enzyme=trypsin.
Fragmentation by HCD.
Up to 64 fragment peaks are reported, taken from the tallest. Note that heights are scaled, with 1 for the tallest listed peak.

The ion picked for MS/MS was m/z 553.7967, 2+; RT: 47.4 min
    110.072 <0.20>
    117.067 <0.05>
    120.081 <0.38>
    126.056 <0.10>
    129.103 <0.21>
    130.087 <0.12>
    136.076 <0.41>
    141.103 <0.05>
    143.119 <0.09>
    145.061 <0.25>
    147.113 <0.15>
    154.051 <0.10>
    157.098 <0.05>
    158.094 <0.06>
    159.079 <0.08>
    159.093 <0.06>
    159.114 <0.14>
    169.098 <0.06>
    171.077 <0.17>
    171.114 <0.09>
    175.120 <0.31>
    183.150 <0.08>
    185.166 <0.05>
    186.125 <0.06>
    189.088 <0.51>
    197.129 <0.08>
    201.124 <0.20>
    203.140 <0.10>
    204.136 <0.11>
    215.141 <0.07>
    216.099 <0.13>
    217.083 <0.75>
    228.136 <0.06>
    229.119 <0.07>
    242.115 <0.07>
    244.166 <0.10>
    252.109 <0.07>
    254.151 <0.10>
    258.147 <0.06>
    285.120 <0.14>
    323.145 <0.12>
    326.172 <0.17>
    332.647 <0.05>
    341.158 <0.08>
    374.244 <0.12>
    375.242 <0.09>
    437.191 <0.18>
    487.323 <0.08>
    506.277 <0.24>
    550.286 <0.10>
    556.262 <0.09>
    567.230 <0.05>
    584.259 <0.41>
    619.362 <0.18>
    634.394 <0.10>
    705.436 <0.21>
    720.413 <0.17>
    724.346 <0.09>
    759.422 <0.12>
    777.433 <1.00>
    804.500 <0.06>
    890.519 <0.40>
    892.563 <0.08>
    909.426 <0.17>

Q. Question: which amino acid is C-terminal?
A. R (arginine).

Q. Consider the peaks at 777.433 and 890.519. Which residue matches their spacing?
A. The difference is 113.086, which corresponds to leucine or isoleucine (L/I), residue mass 113.084.

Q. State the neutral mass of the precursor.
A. Using (m/z − 1.00728) × 2, the mass is 1105.579 Da.

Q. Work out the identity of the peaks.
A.
  175.120 y(1)
  506.277 y(4)
  619.362 y(5)
  720.413 y(6)
  777.433 y(7)
  890.519 y(8)
  217.083 b(2)
  158.094 y(1)-NH3
  759.422 y(7)-H2O
  189.088 a(2)

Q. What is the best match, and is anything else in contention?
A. SEIGTLMSLR, 99%

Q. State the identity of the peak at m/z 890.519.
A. The peak at m/z 890.519 comes from y(8), that is, the last 8 residues (IGTLMSLR), charge 1+.

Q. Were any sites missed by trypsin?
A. No.

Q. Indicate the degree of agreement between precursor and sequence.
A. Using the theoretical m/z of 553.7973, one obtains an error of -1.2 ppm.

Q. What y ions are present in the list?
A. y1, y4, y5, y6, y7 and y8.